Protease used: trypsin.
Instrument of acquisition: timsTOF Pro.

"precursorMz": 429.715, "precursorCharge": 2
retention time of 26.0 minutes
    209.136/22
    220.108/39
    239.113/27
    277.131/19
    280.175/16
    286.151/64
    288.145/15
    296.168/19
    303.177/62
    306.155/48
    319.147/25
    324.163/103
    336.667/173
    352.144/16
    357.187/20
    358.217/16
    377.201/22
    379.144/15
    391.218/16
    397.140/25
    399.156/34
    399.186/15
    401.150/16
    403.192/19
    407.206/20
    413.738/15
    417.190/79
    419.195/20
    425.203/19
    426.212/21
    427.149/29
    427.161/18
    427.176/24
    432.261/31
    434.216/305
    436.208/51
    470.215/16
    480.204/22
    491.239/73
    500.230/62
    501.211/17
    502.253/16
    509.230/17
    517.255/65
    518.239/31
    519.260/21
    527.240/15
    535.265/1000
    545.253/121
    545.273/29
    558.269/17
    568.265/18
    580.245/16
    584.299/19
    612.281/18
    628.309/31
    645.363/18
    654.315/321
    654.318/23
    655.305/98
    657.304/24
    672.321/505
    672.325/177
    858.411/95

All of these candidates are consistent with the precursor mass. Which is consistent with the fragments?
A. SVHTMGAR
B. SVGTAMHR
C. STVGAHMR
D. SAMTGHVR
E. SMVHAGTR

A, sequence SVHTMGAR.

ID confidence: very high, 99%
Peak annotations: internal HT = 239.113, y3-NH3 = 286.151, a3 = 296.168, y3 = 303.177, b3-H2O = 306.155, b3 = 324.163, y6++ = 336.667, b4-H2O = 407.206, y4-NH3 = 417.190, internal HTMG = 427.176, y4 = 434.216, y5-H2O = 517.255, y5-NH3 = 518.239, y5 = 535.265, y6-H2O = 654.315, y6-NH3 = 655.305, y6 = 672.325